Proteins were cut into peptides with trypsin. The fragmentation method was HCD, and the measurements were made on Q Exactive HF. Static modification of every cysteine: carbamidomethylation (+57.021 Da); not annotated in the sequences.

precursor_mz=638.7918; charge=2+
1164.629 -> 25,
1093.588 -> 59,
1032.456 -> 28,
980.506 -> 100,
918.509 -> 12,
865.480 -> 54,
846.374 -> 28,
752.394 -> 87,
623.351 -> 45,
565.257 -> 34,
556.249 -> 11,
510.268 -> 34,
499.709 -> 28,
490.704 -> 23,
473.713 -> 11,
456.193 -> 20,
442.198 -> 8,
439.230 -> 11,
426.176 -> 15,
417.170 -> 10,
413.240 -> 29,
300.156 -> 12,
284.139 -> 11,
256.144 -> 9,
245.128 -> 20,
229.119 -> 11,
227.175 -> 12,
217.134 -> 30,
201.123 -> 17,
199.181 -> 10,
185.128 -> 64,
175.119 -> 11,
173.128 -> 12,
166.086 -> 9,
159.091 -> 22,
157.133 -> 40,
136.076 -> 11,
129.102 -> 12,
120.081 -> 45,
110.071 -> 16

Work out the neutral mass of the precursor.
Take the m/z, subtract 1.00728, multiply what remains by 2, and you get 1275.569 Da.

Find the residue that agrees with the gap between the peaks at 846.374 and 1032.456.
Gap: 186.082 | Match: tryptophan (W) | Residue mass: 186.079

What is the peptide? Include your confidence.
FPWGDGNHSLF (almost certain, 99%)

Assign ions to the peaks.
y1 +F (166.09) | y8 (846.37) | y9 +W (1032.46) | y10^2 +P (565.26) | b2 +FP (245.13) | b8^2 (456.19) | b9^2 +S (499.71) | b10^2 +L (556.25) | b9-H2O^2 (490.70) | a2 (217.13) | imm(H) (110.07) | imm(F) (120.08) | imm(W) (159.09)